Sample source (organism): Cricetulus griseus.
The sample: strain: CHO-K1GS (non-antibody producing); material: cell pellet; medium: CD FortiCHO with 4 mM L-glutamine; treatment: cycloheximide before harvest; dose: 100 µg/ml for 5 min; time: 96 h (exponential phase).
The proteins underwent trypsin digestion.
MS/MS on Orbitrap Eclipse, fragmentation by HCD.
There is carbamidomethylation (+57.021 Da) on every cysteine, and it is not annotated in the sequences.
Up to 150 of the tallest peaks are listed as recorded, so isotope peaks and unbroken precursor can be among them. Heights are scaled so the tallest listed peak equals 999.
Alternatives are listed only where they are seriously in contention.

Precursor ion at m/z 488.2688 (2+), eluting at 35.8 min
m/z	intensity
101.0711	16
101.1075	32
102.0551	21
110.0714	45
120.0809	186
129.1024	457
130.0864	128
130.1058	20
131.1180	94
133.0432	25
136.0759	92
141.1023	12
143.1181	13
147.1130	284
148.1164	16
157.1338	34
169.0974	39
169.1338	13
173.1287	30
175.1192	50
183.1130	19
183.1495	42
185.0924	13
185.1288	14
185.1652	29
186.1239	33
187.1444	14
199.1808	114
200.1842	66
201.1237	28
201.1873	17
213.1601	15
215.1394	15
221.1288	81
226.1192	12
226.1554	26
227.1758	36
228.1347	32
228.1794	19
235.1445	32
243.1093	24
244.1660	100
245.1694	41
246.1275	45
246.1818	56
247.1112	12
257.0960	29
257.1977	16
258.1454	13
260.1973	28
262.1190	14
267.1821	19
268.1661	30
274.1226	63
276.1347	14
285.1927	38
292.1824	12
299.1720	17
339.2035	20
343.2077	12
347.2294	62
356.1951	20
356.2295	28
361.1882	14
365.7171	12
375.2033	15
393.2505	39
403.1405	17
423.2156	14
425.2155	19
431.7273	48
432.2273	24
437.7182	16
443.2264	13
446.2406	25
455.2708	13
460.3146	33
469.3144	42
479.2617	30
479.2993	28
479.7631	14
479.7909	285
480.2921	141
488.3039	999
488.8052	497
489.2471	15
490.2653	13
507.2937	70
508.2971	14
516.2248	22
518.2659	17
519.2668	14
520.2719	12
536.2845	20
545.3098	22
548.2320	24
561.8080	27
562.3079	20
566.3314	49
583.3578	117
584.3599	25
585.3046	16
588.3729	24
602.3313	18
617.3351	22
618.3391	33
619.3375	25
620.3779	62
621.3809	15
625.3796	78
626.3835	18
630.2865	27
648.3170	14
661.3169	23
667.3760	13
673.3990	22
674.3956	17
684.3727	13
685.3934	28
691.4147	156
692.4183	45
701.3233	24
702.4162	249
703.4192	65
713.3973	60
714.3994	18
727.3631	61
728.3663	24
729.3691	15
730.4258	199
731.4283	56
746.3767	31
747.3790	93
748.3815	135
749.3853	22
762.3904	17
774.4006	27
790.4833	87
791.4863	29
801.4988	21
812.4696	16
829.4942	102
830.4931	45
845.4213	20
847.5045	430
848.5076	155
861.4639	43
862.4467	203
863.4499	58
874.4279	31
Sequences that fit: {"LCNQLSIK": "99%"}
Mods: only the fixed ones; Chemical formula: C41H74N12O13S; Calculated monoisotopic mass: 974.5219 Da; Intensity explained: 23%; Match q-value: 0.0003; Protein match: Large ribosomal subunit protein mL48 (Mrpl48, G3I9W5); Position in protein: 113-120; Taxon: Cricetulus griseus; Precursor neutral mass: 974.523 Da; Order taken from the database: none
Ion assignments: 129.1024 -> y1-H2O; 147.1130 -> y1; 702.4162 -> y6; 862.4467 -> y7; 130.0864 -> y1-NH3; 703.4192 -> y6 13C; 274.1226 -> b2; 347.2294 -> y3; 863.4499 -> y7 13C; 431.7273 -> y7++; 246.1275 -> a2; 460.3146 -> y4; 101.1075 -> imm K; 479.2617 -> p-H2O++; 260.1973 -> y2; 685.3934 -> y6-NH3; 133.0432 -> imm C(cam); 588.3729 -> y5; 432.2273 -> y7++ 13C; 516.2248 -> b4; 130.1058 -> y1-H2O 13C; 845.4213 -> y7-NH3; 356.1951 -> int(NQL); 403.1405 -> int(CNQ); 148.1164 -> y1 13C; 101.0711 -> imm Q; 423.2156 -> y7-NH3++; 479.7631 -> p-H2O++ 13C; 443.2264 -> int(NQLS)
Apparently also in the isolation window: KGVAINFVK/2 at m/z 488.30, with 186.1239 -> b2; 246.1818 -> y2; 285.1927 -> b3; 356.2295 -> b4; 393.2505 -> y3; 469.3144 -> b5; 507.2937 -> y4; 583.3578 -> b6; 620.3779 -> y5; 691.4147 -> y6; 730.4258 -> b7; 790.4833 -> y7; 829.4942 -> b8; 847.5045 -> y8